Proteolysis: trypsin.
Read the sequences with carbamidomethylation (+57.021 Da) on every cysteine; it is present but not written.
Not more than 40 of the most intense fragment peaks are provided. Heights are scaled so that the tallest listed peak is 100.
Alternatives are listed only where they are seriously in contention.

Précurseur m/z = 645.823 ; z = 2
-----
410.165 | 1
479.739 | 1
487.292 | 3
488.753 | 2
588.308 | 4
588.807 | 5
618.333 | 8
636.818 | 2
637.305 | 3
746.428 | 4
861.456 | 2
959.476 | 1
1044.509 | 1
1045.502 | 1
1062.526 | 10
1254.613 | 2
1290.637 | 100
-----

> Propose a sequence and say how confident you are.
DLSNDKMALQR (confident, 99%)

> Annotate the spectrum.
{"y8-NH3++": 479.739, "y4+": 487.292, "y10++": 588.308, "y10++ iso1": 588.807, "y5+": 618.333, "precursor-H2O++": 636.818, "precursor-NH3++": 637.305, "y6+": 746.428, "y7+": 861.456, "y9-H2O+": 1044.509, "y9-NH3+": 1045.502, "y9+": 1062.526, "precursor+": 1290.637}

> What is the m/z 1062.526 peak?
The signal at m/z 1062.526 corresponds to y9+, namely the last 9 residues (SNDKMALQR), charge 1+.

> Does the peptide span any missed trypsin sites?
Missed cleavages: 1; C-terminal to K6.

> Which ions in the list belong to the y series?
y4, y5, y6, y7, y9 and y10.